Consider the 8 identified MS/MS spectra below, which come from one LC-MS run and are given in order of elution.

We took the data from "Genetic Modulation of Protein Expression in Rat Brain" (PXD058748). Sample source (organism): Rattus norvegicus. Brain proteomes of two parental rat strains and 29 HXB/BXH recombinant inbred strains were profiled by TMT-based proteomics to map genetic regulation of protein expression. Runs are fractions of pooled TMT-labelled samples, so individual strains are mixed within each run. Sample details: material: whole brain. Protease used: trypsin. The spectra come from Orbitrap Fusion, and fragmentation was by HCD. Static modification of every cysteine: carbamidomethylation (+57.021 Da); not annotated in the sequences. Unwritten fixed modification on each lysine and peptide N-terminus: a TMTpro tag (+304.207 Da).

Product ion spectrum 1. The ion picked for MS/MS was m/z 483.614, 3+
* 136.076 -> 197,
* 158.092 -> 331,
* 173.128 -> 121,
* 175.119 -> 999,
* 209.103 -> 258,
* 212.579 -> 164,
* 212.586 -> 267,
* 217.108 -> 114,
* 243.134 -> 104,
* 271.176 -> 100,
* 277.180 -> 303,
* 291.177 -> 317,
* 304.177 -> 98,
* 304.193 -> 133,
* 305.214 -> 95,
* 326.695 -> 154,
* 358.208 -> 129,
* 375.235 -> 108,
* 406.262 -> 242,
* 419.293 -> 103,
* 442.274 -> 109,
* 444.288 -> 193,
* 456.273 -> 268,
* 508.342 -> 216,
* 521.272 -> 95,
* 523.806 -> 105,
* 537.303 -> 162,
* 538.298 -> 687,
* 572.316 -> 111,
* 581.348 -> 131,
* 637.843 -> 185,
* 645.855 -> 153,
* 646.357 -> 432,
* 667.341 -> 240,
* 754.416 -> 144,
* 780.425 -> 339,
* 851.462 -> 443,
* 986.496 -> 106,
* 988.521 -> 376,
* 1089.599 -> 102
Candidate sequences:
  RHALEYSLR | high
Chemical formula: C58[13C]7H106N18[15N]2O17 | Backbone bonds with an ion: 7 of 8 | Protein match: Limbic system-associated membrane protein (Lsamp, Q62813) | Location: 89-97
Peak annotations: [(136.076, "imm. Y"), (158.092, "y1-NH3"), (175.119, "y1"), (209.103, "int. HA"), (243.134, "int. LE"), (271.176, "y2-NH3"), (291.177, "b2-NH3^2+"), (305.214, "intact tag"), (326.695, "b3-NH3^2+"), (358.208, "y3-NH3"), (375.235, "y3"), (456.273, "b5^2+"), (521.272, "y4-NH3"), (538.298, "y4"), (572.316, "b7-H2O^2+"), (581.348, "b2-NH3"), (667.341, "y5"), (780.425, "y6"), (851.462, "y7"), (988.521, "y8")]

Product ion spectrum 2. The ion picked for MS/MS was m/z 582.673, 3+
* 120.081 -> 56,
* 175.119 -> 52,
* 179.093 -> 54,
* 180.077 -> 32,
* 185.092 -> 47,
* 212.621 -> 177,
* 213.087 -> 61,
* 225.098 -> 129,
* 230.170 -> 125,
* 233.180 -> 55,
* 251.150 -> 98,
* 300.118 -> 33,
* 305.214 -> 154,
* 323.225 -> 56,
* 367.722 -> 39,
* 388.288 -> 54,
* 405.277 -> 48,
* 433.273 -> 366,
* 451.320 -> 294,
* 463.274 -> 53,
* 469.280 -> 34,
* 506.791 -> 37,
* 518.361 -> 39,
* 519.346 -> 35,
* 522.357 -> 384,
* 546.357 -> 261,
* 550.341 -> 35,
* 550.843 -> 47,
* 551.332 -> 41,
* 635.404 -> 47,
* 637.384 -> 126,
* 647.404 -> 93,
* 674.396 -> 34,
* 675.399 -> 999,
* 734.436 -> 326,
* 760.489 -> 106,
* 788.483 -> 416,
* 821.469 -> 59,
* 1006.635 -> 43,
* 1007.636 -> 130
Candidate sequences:
  QLEIHSPDAK | high
Chemical formula: C65[13C]14H130N16[15N]4O23 | Backbone bonds with an ion: 9 of 9 | Protein match: Beta-1-syntrophin (Sntb1, A6HRH8) | Location: 265-274
Peak annotations: [(185.092, "int. SP"), (213.087, "int. PD"), (225.098, "int. HS"), (251.150, "int. IH"), (300.118, "int. SPD"), (305.214, "intact tag"), (367.722, "y4^2+"), (405.277, "a1"), (433.273, "b1"), (451.320, "y1"), (463.274, "b5^2+"), (506.791, "b6^2+"), (518.361, "a2"), (522.357, "y2"), (546.357, "b2"), (637.384, "y3"), (647.404, "a3"), (675.399, "b3"), (734.436, "y4"), (760.489, "a4"), (788.483, "b4"), (821.469, "y5")]

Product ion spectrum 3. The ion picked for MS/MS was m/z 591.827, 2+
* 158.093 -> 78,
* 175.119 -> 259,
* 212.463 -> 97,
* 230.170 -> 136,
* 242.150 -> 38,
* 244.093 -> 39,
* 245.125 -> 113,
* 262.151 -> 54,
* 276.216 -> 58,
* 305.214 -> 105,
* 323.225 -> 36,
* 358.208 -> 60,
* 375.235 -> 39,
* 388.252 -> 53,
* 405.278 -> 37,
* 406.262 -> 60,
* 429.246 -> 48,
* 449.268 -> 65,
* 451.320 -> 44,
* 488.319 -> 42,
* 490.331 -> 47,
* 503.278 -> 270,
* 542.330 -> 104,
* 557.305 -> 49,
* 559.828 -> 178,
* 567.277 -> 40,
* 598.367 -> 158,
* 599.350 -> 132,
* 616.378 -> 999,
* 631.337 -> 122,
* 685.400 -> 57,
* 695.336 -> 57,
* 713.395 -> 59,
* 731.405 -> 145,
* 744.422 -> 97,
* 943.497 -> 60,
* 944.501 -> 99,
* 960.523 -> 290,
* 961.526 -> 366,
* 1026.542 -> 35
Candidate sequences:
  M[Oxidation]DQIISR | high
Chemical formula: C43[13C]7H88N12[15N]2O16S | Backbone bonds with an ion: 6 of 6 | Protein match: RCG23054 (rCG_23054, A6KN79) | Location: 35-41
Peak annotations: [(158.093, "y1-NH3"), (175.119, "y1"), (242.150, "int. QI"), (244.093, "int. DQ"), (245.125, "y2-NH3"), (262.151, "y2"), (305.214, "intact tag"), (358.208, "y3-NH3"), (375.235, "y3"), (488.319, "y4"), (503.278, "b2-CH4SO"), (559.828, "prec-CH4SO^2+"), (567.277, "b2"), (598.367, "y5-H2O"), (599.350, "y5-NH3"), (616.378, "y5"), (631.337, "b3-CH4SO"), (695.336, "b3"), (713.395, "y6-H2O"), (731.405, "y6"), (744.422, "b4-CH4SO")]

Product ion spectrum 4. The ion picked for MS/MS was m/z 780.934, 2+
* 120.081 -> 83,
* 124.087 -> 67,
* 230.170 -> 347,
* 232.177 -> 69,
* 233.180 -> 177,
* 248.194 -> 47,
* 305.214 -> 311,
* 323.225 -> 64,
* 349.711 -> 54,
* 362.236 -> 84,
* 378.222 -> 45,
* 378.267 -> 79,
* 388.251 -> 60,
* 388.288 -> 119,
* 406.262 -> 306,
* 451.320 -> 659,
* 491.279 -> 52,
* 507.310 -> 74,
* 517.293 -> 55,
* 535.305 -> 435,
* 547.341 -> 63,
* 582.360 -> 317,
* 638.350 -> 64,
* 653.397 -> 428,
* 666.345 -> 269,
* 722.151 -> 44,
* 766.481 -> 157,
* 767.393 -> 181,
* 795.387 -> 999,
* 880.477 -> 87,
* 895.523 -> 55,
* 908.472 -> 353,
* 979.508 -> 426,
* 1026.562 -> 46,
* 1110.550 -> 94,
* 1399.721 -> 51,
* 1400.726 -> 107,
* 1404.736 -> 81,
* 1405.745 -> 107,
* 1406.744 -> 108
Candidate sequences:
  TEMEIAMK | high
Chemical formula: C55[13C]14H119N11[15N]4O20S2 | Backbone bonds with an ion: 7 of 7 | Protein match: RUN and FYVE domain-containing protein 1 (Rufy1, F1LR42) | Location: 432-439
Peak annotations: [(305.214, "intact tag"), (378.267, "a1"), (406.262, "b1"), (451.320, "y1"), (507.310, "a2"), (517.293, "b2-H2O"), (535.305, "b2"), (582.360, "y2"), (638.350, "a3"), (653.397, "y3"), (666.345, "b3"), (766.481, "y4"), (767.393, "a4"), (795.387, "b4"), (880.477, "a5"), (895.523, "y5"), (908.472, "b5"), (979.508, "b6"), (1026.562, "y6"), (1110.550, "b7")]

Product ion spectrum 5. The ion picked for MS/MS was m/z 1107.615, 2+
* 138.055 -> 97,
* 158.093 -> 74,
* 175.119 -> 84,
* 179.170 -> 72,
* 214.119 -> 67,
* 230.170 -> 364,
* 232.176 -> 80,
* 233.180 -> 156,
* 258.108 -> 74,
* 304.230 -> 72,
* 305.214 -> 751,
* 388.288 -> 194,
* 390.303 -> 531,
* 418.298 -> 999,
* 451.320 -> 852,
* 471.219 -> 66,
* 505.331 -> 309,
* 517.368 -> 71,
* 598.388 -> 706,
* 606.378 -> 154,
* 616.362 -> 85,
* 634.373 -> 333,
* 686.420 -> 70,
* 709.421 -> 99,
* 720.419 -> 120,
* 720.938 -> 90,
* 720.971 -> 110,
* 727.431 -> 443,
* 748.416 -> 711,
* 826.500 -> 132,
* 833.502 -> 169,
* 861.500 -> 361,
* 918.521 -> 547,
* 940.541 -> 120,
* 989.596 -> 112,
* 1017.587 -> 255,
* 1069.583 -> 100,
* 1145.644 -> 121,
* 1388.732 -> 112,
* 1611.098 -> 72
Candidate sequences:
  LSENLGVQENVEFK | high
Chemical formula: C86[13C]14H162N20[15N]4O31 | Backbone bonds with an ion: 13 of 13 | Protein match: GDP-Man:Man(3)GlcNAc(2)-PP-Dol alpha-1,2-mannosyltransferase (Alg11, A6IW88) | Location: 360-373
Peak annotations: [(214.119, "int. NV"), (258.108, "int. QE"), (305.214, "intact tag"), (390.303, "a1"), (418.298, "b1"), (451.320, "y1"), (471.219, "int. VQEN"), (505.331, "b2"), (598.388, "y2"), (606.378, "a3"), (616.362, "b3-H2O"), (634.373, "b3"), (709.421, "y3-H2O"), (720.419, "a4"), (727.431, "y3"), (748.416, "b4"), (826.500, "y4"), (833.502, "a5"), (861.500, "b5"), (918.521, "b6"), (940.541, "y5"), (989.596, "a7"), (1017.587, "b7"), (1069.583, "y6"), (1145.644, "b8"), (1388.732, "b10")]

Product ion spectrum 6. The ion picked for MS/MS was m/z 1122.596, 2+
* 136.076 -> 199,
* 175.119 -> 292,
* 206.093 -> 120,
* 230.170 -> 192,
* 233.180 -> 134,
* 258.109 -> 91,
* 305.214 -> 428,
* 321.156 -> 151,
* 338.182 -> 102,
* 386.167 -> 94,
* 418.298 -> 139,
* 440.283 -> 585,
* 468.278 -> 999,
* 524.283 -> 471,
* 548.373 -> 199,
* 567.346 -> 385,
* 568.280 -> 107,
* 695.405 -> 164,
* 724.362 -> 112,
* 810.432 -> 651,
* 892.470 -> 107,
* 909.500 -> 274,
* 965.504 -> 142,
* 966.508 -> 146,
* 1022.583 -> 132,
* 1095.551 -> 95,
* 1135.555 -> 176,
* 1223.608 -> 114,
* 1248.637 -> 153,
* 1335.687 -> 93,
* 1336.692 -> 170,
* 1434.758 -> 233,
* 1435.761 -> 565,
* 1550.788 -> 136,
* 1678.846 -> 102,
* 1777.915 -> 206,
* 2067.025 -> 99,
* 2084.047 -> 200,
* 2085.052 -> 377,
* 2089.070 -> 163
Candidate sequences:
  YVQDVLQEQLAESVYR | high
Chemical formula: C94[13C]7H159N23[15N]2O32 | Backbone bonds with an ion: 11 of 15
Peak annotations: [(136.076, "imm. Y"), (175.119, "y1"), (258.109, "int. QE"), (305.214, "intact tag"), (321.156, "y2-NH3"), (338.182, "y2"), (386.167, "int. QEQ"), (440.283, "a1"), (468.278, "b1"), (524.283, "y4"), (567.346, "b2"), (695.405, "b3"), (724.362, "y6"), (810.432, "b4"), (892.470, "b5-NH3"), (909.500, "b5"), (965.504, "y8"), (966.508, "y8 isotope"), (1022.583, "b6"), (1335.687, "y11"), (1434.758, "y12")]

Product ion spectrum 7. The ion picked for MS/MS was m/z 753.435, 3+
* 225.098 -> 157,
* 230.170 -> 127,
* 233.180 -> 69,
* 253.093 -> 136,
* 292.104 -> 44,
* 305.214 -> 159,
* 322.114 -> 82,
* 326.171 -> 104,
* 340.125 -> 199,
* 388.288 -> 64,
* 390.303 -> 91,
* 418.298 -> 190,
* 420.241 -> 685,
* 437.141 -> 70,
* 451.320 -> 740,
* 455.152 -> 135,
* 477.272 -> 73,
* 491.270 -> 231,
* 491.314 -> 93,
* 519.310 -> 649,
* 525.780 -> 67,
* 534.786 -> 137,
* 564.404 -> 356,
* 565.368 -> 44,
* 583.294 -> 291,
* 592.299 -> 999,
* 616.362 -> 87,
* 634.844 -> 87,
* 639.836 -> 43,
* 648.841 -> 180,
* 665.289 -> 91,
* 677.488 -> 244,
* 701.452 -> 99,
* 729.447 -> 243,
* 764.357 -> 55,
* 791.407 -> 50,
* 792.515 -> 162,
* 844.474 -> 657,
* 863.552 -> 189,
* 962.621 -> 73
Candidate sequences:
  DVPIDHSDLVADLLK | high
Chemical formula: C89[13C]14H170N20[15N]4O31 | Backbone bonds with an ion: 14 of 14 | Protein match: Cytoplasmic linker associated protein 1 (Clasp1, F1LNQ9) | Location: 1335-1349
Peak annotations: [(225.098, "int. HS"), (253.093, "int. DH"), (305.214, "intact tag"), (322.114, "int. DHS-H2O"), (326.171, "int. PID"), (340.125, "int. DHS"), (420.241, "b1"), (451.320, "y1"), (455.152, "int. DHSD"), (491.270, "b6^2+"), (491.314, "a2"), (519.310, "b2"), (525.780, "b7-H2O^2+"), (534.786, "b7^2+"), (564.404, "y2"), (583.294, "b8-H2O^2+"), (592.299, "b8^2+"), (616.362, "b3"), (639.836, "b9-H2O^2+"), (648.841, "b9^2+"), (665.289, "int. PIDHSD"), (677.488, "y3"), (701.452, "a4"), (729.447, "b4"), (791.407, "b12^2+"), (792.515, "y4"), (844.474, "b5"), (863.552, "y5"), (962.621, "y6")]

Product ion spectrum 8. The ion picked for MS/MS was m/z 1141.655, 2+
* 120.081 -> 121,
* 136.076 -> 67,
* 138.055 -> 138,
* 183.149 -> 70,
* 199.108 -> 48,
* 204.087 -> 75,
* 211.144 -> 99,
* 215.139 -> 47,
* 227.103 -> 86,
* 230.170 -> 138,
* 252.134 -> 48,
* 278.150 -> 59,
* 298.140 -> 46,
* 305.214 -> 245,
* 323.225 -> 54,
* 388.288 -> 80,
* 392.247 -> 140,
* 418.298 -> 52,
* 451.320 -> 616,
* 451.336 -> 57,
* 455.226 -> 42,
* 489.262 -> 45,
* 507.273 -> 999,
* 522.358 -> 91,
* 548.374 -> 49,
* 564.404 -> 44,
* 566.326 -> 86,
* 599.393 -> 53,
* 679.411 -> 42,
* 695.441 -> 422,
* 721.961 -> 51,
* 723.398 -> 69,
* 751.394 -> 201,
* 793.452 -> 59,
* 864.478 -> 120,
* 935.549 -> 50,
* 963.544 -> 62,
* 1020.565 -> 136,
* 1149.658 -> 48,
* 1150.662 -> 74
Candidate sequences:
  SDPFLVGIPAATNPFK | high
Chemical formula: C95[13C]14H170N20[15N]4O28 | Backbone bonds with an ion: 9 of 15 | Protein match: Guanine nucleotide-binding protein subunit gamma (Gng14, D3ZVY9) | Location: 49-64
Peak annotations: [(120.081, "imm. F"), (183.149, "int. IP-CO"), (211.144, "int. IP"), (305.214, "intact tag"), (392.247, "b1"), (451.320, "y1"), (455.226, "int. PAATN"), (489.262, "b2-H2O"), (507.273, "b2"), (566.326, "y8-H2O^2+"), (695.441, "y3"), (723.398, "a4"), (751.394, "b4"), (864.478, "b5"), (935.549, "a6"), (963.544, "b6"), (1020.565, "b7"), (1149.658, "y8")]